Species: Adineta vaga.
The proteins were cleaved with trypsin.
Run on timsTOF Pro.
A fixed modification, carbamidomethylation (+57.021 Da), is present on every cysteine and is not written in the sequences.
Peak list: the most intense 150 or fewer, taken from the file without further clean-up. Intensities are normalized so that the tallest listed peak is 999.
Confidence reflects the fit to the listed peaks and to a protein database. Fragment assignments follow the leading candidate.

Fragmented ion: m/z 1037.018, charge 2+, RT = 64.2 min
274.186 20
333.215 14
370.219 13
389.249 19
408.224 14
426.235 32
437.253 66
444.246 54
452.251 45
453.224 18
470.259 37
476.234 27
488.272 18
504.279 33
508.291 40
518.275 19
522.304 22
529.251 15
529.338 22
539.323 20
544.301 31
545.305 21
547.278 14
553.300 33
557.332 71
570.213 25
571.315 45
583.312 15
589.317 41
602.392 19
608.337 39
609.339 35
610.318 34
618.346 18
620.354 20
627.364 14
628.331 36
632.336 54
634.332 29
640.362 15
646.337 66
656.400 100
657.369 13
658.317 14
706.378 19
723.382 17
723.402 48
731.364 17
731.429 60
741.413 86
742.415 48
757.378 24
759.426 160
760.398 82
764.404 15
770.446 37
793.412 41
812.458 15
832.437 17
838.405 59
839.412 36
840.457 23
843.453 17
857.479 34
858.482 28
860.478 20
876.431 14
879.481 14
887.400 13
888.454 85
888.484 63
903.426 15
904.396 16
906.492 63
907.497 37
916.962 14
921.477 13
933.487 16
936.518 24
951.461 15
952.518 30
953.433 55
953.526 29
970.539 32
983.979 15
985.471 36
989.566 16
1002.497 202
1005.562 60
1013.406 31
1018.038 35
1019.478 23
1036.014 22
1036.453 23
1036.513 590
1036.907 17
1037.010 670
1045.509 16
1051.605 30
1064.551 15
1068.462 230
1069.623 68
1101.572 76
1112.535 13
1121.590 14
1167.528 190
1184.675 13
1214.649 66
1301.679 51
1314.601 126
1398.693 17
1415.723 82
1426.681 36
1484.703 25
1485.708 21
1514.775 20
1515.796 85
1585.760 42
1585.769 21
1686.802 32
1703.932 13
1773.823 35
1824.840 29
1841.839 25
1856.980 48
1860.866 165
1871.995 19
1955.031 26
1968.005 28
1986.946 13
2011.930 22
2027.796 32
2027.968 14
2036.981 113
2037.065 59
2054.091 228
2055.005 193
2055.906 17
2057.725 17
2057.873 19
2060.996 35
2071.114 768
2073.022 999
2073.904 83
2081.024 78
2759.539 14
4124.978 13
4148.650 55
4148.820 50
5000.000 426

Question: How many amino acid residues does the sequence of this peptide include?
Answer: 19 amino acid residues.

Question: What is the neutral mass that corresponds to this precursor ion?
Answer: 2072.021 Da, where the mass equals 2 times (m/z − 1.00728).

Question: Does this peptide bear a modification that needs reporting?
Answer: None to report.

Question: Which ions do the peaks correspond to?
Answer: 2073.022 prec | 1037.010 prec 2+ | 1068.462 y9 | 1167.528 y10 | 1860.866 y17 | 759.426 b8 | 1314.601 y11 | 741.413 b8-H2O | 646.337 b7 | 437.253 y3 | 906.492 b9 | 888.484 b9-H2O | 731.429 a8 | 1005.562 b10 | 838.405 y7 | 953.433 y8 | 742.415 b8-H2O 13C | 571.315 b6-H2O | 1585.760 y14 | 589.317 b6 | 508.291 y4 | 907.497 b9 13C | 470.259 b5-H2O | 839.412 y7 13C | 628.331 b7-H2O | 1773.823 y16 | 1686.802 y15 | 1484.703 y13 | 1485.708 y13 13C | 274.186 y2 | 618.346 a7 | 488.272 b5 | 723.382 y6

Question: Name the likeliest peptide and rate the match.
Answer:
#1 VISSTTGLFVDDDNTAYVR, probability 99%
Another precursor seems to contribute: ITTQIVNSLVNQQQDTLR (2+), giving 389.249 y3 | 444.246 b4 | 504.279 y4 | 557.332 b5 | 632.336 y5 | 656.400 b6 | 760.398 y6 | 770.446 b7 | 857.479 b8 | 888.454 y7 | 1002.497 y8 | 1069.623 b10 | 1101.572 y9 | 1214.649 y10 | 1301.679 y11 | 1415.723 y12 | 1856.980 y16